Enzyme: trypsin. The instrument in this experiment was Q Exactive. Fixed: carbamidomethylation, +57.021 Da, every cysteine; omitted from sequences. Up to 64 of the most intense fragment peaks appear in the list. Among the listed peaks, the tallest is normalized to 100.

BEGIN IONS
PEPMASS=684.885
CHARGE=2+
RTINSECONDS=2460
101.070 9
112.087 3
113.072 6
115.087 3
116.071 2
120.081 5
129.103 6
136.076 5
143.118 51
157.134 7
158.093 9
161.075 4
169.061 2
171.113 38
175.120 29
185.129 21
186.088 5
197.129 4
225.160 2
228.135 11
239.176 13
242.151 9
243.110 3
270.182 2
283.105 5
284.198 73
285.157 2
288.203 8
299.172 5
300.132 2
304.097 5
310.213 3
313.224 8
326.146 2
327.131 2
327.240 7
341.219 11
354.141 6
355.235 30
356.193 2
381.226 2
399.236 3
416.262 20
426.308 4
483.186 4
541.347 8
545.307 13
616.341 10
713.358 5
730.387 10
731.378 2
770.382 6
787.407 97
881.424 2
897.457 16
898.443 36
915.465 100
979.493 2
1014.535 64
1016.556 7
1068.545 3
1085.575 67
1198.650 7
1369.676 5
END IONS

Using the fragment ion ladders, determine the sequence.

The precursor m/z of 684.885 at charge 2+ translates to a neutral mass of 1367.755 Da.

y series (read from the C-terminus; start 19.018, water plus a proton):
y1 175.120: +156.102 = R
y2 288.203: +113.083 = L/I
y3 416.262: +128.059 = Q
y4 545.307: +129.045 = E
y5 616.341: +71.034 = A
y6 730.387: +114.046 = N
y7 787.407: +57.020 = G
y8 915.465: +128.058 = Q
y9 1014.535: +99.070 = V
y10 1085.575: +71.040 = A
y11 1198.650: +113.075 = L/I
From the end of the y ladder to the whole peptide (MH+): 170.11 = a gap that may be A + V, or G + L/I (this step gives no order)

Here is the b series, read from the N-terminus and starting from a proton (1.007):
b2 171.113: +170.106 = a gap that may be A + V, or G + L/I (this step gives no order)
b3 284.198: +113.085 = L/I
b4 355.235: +71.037 = A

Result: <gap 170.106>LAVQGNAEQLR, incomplete where a mass is shown. Leu and Ile weigh the same, so both are written L.

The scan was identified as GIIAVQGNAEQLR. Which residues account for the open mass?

170.106 Da is GI, whose residues add up to 170.106.
Peptide mass: 1367.752 Da (calculated).

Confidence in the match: 99%
Peak identities: y1 = 175.120; y2 = 288.203; y3 = 416.262; y4 = 545.307; y5 = 616.341; y6 = 730.387; y7 = 787.407; y8 = 915.465; y9 = 1014.535; y10 = 1085.575; y11 = 1198.650; b2 = 171.113; b3 = 284.198; b4 = 355.235; y1-NH3 = 158.093; y3-NH3 = 399.236; y6-NH3 = 713.358; y7-NH3 = 770.382; y8-H2O = 897.457; y8-NH3 = 898.443; y10-NH3 = 1068.545; a2 = 143.118; a4 = 327.240; int IA-CO = 157.134; int IA = 185.129; int QG = 186.088; int VQ = 228.135; int QL = 242.151; int GNA = 243.110; int VQG = 285.157; int AVQ = 299.172; int QGN = 300.132; int AVQG = 356.193; imm Q = 101.070; imm R-NH3 = 112.087